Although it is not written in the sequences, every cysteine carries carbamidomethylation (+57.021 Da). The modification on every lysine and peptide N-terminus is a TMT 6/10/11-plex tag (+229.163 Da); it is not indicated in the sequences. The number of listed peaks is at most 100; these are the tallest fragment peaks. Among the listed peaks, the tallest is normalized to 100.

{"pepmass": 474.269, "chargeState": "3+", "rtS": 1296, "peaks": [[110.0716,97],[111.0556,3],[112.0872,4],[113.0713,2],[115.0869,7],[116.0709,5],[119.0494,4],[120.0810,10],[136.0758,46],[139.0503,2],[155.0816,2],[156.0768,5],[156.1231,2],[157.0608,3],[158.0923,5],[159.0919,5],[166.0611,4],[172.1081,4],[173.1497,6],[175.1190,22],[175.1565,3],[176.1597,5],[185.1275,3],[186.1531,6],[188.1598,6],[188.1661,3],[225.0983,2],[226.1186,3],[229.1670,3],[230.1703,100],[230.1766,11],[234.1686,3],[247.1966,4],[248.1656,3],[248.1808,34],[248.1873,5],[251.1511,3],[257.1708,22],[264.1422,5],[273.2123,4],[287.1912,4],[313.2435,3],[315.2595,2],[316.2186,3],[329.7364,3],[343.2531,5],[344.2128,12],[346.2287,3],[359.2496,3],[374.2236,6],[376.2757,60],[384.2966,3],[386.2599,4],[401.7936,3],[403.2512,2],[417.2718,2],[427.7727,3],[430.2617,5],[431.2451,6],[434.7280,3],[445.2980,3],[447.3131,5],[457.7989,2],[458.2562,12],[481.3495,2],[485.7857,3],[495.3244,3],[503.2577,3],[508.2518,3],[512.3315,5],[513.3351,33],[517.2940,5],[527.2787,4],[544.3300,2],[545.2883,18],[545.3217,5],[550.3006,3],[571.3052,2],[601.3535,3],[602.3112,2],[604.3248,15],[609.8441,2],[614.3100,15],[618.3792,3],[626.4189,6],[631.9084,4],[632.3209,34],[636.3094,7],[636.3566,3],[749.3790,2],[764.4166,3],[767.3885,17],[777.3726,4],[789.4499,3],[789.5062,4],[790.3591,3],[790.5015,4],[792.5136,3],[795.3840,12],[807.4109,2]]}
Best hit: NNSSYIHK (firm, 99%)
Share of listed intensity explained: 61%
Protein: tRNA wybutosine-synthesizing protein 3 homolog (TYW3, Q6IPR3)
Location: 212-219
Measured neutral mass: 1419.785 Da
Interpreted peaks:
110.0716: imm(H)
136.0758: imm(Y)
230.1703: cleaved tag
251.1511: int IH
257.1708: y2++
316.2186: a1+
344.2128: b1+
359.2496: y1-NH3+
376.2757: y1+
430.2617: a2+
458.2562: b2+
495.3244: y2-H2O+
513.3351: y2+
517.2940: a3+
527.2787: b3-H2O+
545.2883: b3+
604.3248: a4+
614.3100: b4-H2O+
626.4189: y3+
632.3209: b4+
767.3885: a5+
777.3726: b5-H2O+
795.3840: b5+

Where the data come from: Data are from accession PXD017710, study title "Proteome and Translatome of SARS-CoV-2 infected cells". The analysed material came from Homo sapiens. Sample conditions: run type: fraction series; material: cells; fraction: 8. Proteins were subjected to digestion with trypsin. Fragmentation was carried out by HCD, with Q Exactive HF as the instrument.